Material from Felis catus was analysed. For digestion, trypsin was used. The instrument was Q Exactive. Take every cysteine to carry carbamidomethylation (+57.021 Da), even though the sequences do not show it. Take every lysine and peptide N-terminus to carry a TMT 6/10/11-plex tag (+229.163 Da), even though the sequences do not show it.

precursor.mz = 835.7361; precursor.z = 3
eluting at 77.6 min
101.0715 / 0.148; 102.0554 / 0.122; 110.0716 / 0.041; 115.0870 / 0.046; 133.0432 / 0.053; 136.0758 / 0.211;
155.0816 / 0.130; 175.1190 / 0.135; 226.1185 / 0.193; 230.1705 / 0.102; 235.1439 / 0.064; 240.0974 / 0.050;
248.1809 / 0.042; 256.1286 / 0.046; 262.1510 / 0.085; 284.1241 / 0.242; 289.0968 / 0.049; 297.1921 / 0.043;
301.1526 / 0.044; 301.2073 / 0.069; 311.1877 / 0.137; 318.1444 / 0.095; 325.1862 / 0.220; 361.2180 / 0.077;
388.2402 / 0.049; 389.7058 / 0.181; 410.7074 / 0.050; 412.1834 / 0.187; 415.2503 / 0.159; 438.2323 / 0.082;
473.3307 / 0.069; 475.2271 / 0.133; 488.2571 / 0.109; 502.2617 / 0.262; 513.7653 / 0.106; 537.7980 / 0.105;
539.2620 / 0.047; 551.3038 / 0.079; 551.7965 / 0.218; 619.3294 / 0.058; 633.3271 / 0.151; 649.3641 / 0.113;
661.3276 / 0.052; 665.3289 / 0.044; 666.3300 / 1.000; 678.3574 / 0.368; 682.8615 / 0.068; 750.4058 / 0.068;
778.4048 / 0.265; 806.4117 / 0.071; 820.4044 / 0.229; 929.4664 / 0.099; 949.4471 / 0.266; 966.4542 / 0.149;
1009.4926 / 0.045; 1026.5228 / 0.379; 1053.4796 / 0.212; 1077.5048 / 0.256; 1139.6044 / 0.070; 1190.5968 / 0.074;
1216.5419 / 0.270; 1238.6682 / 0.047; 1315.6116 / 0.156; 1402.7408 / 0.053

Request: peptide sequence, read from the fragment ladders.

At charge 3+, a precursor m/z of 835.7361 gives a neutral mass of 2504.186 Da.

y ladder, read from the C-terminal end, beginning with water plus a proton (19.018):
y1 175.1190: +156.1012 = R
y2 262.1510: +87.0320 = S
y3 361.2180: +99.0670 = V
y? 678.3574: +317.1394 = maybe M + W; order not shown
y? 806.4117: +128.0543 = Q
y? 966.4542: +160.0425 = C(+57.02)
y? 1053.4796: +87.0254 = S
y? 1216.5419: +163.0623 = Y
y? 1315.6116: +99.0697 = V
Taking the last y ion from MH+ leaves 1189.58 = a gap that this step does not resolve

b ladder, starting at 1.007 for a proton, read from the N-terminus:
b1 301.2073: +300.2000 = A with the terminal +229.16
b2 388.2402: +87.0329 = S
b3 551.3038: +163.0636 = Y
b4 666.3300: +115.0262 = D
b6 820.4044: +154.0744 = maybe G + P; order not shown
b7 949.4471: +129.0427 = E
b8 1077.5048: +128.0577 = Q
b9 1190.5968: +113.0920 = L/I

From these steps alone: ASYD{154.0744}EQLVYSCQ{317.1394}VSR. L stands for leucine or isoleucine, which have the same mass.

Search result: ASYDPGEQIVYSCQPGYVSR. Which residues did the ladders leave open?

- PG: calculated 154.074, observed 154.0744
- PGY: calculated 317.138, observed 317.1394
Whole peptide: calculated 2504.184 Da, measured 2504.186.

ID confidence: very high, 99%
What each peak is: 666.3300 [b4], 678.3574 [y6], 1216.5419 [y10], 949.4471 [b7], 1077.5048 [b8], 284.1241 [internal PGE], 820.4044 [b6], 1053.4796 [y9], 136.0758 [imm(Y)], 226.1185 [internal QP], 412.1834 [internal PGEQ], 1315.6116 [y11], 966.4542 [y8], 101.0715 [imm(Q)], 175.1190 [y1], 155.0816 [internal PG], 102.0554 [imm(E)], 230.1705 [whole tag], 318.1444 [internal PGY], 262.1510 [y2], 551.3038 [b3], 361.2180 [y3], 1190.5968 [b9], 806.4117 [y7], 301.2073 [b1], 133.0432 [imm(C(cam))], 661.3276 [y6-NH3], 388.2402 [b2], 289.0968 [internal CQ]
Likely interfering peptide: GQPHEPQVYVLPPAQEELSR (3+, m/z 835.11): 415.2503 [b2], 649.3641 [b4], 778.4048 [b5], 929.4664 [y8], 1026.5228 [y9], 1139.6044 [y10], 1238.6682 [y11]